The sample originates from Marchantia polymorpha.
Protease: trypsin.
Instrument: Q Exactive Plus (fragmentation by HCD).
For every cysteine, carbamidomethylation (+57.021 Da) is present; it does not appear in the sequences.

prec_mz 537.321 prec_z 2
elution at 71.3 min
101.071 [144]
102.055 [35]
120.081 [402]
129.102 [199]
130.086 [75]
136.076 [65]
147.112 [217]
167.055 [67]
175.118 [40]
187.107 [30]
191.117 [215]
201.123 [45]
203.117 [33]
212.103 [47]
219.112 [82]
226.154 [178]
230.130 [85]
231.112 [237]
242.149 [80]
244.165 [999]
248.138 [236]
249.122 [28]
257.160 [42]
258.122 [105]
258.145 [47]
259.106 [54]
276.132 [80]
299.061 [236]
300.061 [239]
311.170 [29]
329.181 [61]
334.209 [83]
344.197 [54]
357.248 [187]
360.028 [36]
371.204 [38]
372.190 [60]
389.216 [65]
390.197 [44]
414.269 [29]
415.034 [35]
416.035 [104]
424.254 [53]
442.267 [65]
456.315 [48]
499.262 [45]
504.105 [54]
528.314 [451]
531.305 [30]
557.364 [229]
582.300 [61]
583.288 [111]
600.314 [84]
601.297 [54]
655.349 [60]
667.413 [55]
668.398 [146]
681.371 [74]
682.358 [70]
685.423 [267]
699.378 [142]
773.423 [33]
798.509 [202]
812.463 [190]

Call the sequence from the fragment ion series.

The 2+ precursor at m/z 537.321 corresponds to a neutral mass of 1072.627 Da.

y-ion series, C-terminus onward, starting at 19.018 (water plus a proton):
y1 147.112: +128.094 = K
y2 244.165: +97.053 = P
y3 357.248: +113.083 = L/I
y4 456.315: +99.067 = V
y5 557.364: +101.049 = T
y6 685.423: +128.059 = Q
y7 798.509: +113.086 = L/I
Going from the last y ion to the whole peptide (MH+): 275.13 = possibly F + Q, or K + M(+15.99)

Start at 1.007 (a proton) and follow the b series from the N-terminus:
b2 276.132: +275.125 = possibly F + Q, or K + M(+15.99)
b3 389.216: +113.084 = L/I

Together the steps give <275.125>LQTVLPK, with each open stretch written as its mass. Mass does not tell L from I, so L stands for either.

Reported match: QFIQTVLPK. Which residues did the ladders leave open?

- QF: calculated 275.127, observed 275.125
Its calculated mass is 1072.628 Da, and the precursor gives 1072.627.

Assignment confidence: almost certain
Assigned peaks: 101.071 = a1; 120.081 = immonium F; 129.102 = y1-H2O; 130.086 = y1-NH3; 147.112 = y1; 201.123 = internal-TV; 226.154 = y2-H2O; 242.149 = internal-IQ; 244.165 = y2; 248.138 = a2; 258.122 = b2-H2O; 259.106 = b2-NH3; 276.132 = b2; 311.170 = internal-QTV-H2O; 329.181 = internal-QTV; 334.209 = y6-H2O²⁺; 357.248 = y3; 371.204 = b3-H2O; 372.190 = b3-NH3; 389.216 = b3; 442.267 = internal-IQTV; 456.315 = y4; 499.262 = b4-H2O; 528.314 = parent-H2O²⁺; 557.364 = y5; 600.314 = b5-H2O; 601.297 = b5-NH3; 667.413 = y6-H2O; 668.398 = y6-NH3; 685.423 = y6; 699.378 = b6-H2O; 798.509 = y7; 812.463 = b7-H2O